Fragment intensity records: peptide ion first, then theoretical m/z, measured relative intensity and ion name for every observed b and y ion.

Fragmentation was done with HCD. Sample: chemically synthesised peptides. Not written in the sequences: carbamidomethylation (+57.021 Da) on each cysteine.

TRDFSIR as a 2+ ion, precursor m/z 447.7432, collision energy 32
> (175.119 989) (y1)
> (258.156 121) (b2)
> (288.203 61) (y2)
> (304.145 30) (b5(2+))
> (373.183 272) (b3)
> (375.235 172) (y3)
> (397.219 161) (y6(2+))
> (522.303 596) (y4)
> (607.283 696) (b5)
> (637.330 999) (y5)
> (720.367 272) (b6)

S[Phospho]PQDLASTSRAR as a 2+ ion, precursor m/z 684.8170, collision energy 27
> (175.119 20) (y1)
> (431.249 130) (y8(2+))
> (488.762 50) (y9(2+))
> (508.144 10) (b4)
> (552.791 210) (y10(2+))
> (590.337 10) (y5)
> (601.318 999) (y11(2+))
> (677.369 20) (y6)
> (748.406 20) (y7)
> (861.490 30) (y8)
> (976.517 20) (y9)
> (1194.515 10) (b11)

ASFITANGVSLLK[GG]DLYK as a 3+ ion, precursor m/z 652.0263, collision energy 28
> (147.113 130) (y1)
> (159.076 170) (b2)
> (306.145 190) (b3)
> (310.176 120) (y2)
> (419.229 80) (b4)
> (423.260 50) (y3)
> (447.258 40) (y6(2+))
> (503.800 60) (y7(2+))
> (520.277 50) (b5)
> (538.287 160) (y4)
> (547.316 80) (y8(2+))
> (591.314 30) (b6)
> (625.361 30) (y10(2+))
> (682.383 210) (y11(2+))
> (708.896 40) (b13(2+))
> (717.901 260) (y12(2+))
> (768.425 999) (y13(2+))
> (780.425 310) (y5)
> (824.967 559) (y14(2+))
> (893.509 330) (y6)
> (898.501 230) (y15(2+))
> (1006.593 130) (y7)
> (1093.625 569) (y8)
> (1192.694 70) (y9)
> (1249.715 90) (y10)
> (1363.758 60) (y11)
> (1434.795 40) (y12)
> (1535.843 40) (y13)

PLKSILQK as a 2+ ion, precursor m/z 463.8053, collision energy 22
> (147.113 230) (y1)
> (211.144 509) (b2)
> (275.171 80) (y2)
> (339.239 120) (b3)
> (358.737 130) (y6(2+))
> (388.255 60) (y3)
> (390.753 60) (b7(2+))
> (415.279 200) (y7(2+))
> (426.271 30) (b4)
> (501.340 50) (y4)
> (539.355 30) (b5)
> (588.372 470) (y5)
> (652.439 130) (b6)
> (716.466 999) (y6)
> (780.498 200) (b7)
> (829.551 230) (y7)